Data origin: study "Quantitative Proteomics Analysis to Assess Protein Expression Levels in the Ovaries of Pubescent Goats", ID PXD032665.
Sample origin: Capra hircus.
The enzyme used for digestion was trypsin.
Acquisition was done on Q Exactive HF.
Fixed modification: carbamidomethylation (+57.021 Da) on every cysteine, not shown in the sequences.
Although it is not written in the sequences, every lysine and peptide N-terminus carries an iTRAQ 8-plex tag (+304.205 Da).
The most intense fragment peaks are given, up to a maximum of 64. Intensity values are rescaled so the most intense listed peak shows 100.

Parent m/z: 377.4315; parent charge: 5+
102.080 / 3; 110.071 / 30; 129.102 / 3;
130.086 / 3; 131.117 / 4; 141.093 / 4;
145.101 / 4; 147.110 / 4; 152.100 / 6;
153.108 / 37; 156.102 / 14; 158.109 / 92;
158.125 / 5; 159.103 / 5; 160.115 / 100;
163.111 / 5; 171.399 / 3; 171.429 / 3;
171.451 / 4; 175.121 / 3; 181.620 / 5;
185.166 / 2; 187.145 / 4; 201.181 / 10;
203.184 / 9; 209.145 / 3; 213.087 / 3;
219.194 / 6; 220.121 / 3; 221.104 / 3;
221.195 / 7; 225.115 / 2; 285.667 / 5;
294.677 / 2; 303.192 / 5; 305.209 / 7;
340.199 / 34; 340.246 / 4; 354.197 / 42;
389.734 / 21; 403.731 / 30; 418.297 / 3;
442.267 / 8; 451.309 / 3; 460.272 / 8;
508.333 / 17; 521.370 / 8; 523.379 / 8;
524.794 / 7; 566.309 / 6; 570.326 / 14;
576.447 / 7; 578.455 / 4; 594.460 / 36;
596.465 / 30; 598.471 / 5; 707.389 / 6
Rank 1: HQHVIETLIGK (firm, 99%)
Mods: only the fixed ones; Molecular formula: C71[13C]14H143N23[15N]2O22; Share of listed intensity explained: 26%; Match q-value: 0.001; Organism: Capra hircus; Order not shown by the fragments: T7-I9
Assigned peaks: y1+ 451.309, y2+ 508.333, b1+ 442.267, b2+ 570.326, b2++ 285.667, b3+ 707.389, b3++ 354.197, b4++ 403.731, b5++ 460.272, b6++ 524.794, b7-H2O++ 566.309, imm. H 110.071, cleaved tag 305.209